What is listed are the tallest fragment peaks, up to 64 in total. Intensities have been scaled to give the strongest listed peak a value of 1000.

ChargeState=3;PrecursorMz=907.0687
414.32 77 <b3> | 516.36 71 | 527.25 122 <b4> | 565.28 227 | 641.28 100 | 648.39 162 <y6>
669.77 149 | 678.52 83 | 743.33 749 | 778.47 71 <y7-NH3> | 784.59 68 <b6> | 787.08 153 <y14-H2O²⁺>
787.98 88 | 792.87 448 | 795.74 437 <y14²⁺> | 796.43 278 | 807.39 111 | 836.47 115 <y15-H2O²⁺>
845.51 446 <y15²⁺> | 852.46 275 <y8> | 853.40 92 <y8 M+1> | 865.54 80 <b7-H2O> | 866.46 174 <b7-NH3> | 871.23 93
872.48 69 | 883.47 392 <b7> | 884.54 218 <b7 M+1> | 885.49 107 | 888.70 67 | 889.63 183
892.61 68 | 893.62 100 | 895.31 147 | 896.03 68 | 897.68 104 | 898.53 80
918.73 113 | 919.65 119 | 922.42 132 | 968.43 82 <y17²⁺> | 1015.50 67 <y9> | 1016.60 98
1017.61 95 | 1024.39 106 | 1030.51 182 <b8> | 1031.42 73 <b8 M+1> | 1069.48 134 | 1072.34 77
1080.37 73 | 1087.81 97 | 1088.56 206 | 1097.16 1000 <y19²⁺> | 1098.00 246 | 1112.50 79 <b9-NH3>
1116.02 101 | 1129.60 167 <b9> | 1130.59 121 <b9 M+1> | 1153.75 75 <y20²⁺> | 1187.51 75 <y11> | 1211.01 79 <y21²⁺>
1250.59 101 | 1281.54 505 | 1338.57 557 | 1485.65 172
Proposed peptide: LWNLPC[Carbamidomethyl]VFVC[Carbamidomethyl]ENN[Deamidated]GYGM[Oxidation]GTSVER, high
PTMs: carbamidomethylation on C6, carbamidomethylation on C10, deamidation on N13 and oxidation on M17
Calculated mass: 2718.1876 Da
Precursor mass error: -1.2 ppm
Explained intensity: 44%
Neutral mass: 2718.184 Da
Residues whose order the peaks leave open: L1-W2, P5-C6, C10-N12, N13-G14, G16-M17, G18-R23

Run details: Species sampled: Magallana gigas. Experimental condition: material: gill mitochondria; extract: phosphoprotein-enriched mitochondrial proteins. Digestion: trypsin. Fragment m/z values are accurate only to about 0.5.